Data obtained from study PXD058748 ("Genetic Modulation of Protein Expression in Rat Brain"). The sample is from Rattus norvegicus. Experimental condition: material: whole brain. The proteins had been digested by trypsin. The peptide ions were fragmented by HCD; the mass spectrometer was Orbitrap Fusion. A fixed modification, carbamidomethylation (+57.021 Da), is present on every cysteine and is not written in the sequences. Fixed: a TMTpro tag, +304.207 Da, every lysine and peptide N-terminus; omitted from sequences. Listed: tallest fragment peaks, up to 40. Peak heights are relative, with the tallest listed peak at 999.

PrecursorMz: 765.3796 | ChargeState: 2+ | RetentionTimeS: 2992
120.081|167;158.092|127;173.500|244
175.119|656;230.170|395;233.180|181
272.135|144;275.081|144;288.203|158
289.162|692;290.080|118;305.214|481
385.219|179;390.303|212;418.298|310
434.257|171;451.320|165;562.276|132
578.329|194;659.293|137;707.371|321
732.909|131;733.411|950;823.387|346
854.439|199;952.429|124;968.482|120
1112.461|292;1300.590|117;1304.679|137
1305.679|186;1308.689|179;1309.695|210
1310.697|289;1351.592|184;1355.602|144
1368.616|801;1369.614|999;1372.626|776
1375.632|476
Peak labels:
* 175.119 = y1
* 288.203 = y2
* 562.276 = y4
* 823.387 = y6
* 952.429 = y7
* 1112.461 = y8
* 418.298 = b1
* 578.329 = b2
* 707.371 = b3
* 854.439 = b4
* 968.482 = b5
* 158.092 = y1-NH3
* 385.219 = y3-NH3
* 659.293 = y5-NH3
* 390.303 = a1
* 120.081 = immonium F
* 305.214 = whole tag
Hits:
* LCEFNCNIR (99%)
Modifications: only the fixed ones
Elemental formula: C58[13C]7H105N17[15N]2O19S2
Calculated mass: 1528.7451 Da
Error: -0.3 ppm
Backbone bonds with an ion: 7 of 8
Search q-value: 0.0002
Source protein: Vacuolar protein sorting-associated protein 16 homolog (Vps16, A6HQ90)
Position in protein: 254-262